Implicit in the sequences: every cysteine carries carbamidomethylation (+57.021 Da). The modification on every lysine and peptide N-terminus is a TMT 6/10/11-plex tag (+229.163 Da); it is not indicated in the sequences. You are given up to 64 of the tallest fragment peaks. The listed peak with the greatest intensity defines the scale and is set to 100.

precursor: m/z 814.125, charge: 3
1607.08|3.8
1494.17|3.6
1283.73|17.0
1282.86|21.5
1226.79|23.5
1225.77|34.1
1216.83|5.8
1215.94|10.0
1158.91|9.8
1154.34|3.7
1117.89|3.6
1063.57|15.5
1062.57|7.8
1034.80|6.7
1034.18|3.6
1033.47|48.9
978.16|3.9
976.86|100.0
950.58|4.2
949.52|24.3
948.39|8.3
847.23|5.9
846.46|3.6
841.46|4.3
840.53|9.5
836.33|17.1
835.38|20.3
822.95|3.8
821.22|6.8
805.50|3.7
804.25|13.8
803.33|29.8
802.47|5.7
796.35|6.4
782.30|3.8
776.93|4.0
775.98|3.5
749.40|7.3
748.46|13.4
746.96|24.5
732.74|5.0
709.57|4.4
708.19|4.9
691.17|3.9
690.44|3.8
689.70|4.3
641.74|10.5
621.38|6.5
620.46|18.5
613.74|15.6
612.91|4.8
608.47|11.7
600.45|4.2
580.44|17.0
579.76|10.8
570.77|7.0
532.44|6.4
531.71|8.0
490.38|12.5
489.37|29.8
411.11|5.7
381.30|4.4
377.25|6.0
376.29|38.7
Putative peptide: DFTDLQLYGPILSQMLK
Confidence in the match: 99%
Close rivals: none in contention
Intensity explained: 71%
Backbone bonds with an ion: 11 of 16
Protein: Uncharacterized protein (PAPYR_4986, A0ABQ8UMG0)
Measured neutral mass: 2439.353 Da
Residues the ladder does not order: D1-D4, L5-Q6, P10-I11
Peak labels:
| m/z | ion |
|---|---|
| 376.29 | y1 |
| 489.37 | y2 |
| 620.46 | y3 |
| 748.46 | y4 |
| 835.38 | y5 |
| 948.39 | y6 |
| 1158.91 | y8 |
| 579.76 | y8 2+ |
| 1215.94 | y9 |
| 608.47 | y9 2+ |
| 708.19 | b4 |
| 949.52 | b6 |
| 1062.57 | b7 |
| 1225.77 | b8 |
| 613.74 | b8 2+ |
| 1282.86 | b9 |
| 641.74 | b9 2+ |
| 847.23 | b13 2+ |
| 976.86 | b15 2+ |
| 1033.47 | b16 2+ |
| 531.71 | y7 2+ or b7 2+ |
| 803.33 | b5-H2O or b12 2+ |
| 377.25 | y1 isotope |
| 490.38 | y2 isotope |
| 621.38 | y3 isotope |
| 749.40 | y4 isotope |
| 950.58 | b6 isotope |
| 1216.83 | y9 isotope |
| 1226.79 | b8 isotope |
| 1283.73 | b9 isotope |

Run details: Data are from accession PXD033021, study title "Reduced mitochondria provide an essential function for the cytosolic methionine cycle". The material is from Paratrimastix pyriformis. The sample: material: cells; tmt channels: differential centrifugation subcellular fractions (LOPIT). Cleavage enzyme: trypsin. These are CID spectra acquired on Orbitrap Fusion. Expect fragment mass errors of up to 0.5 m/z.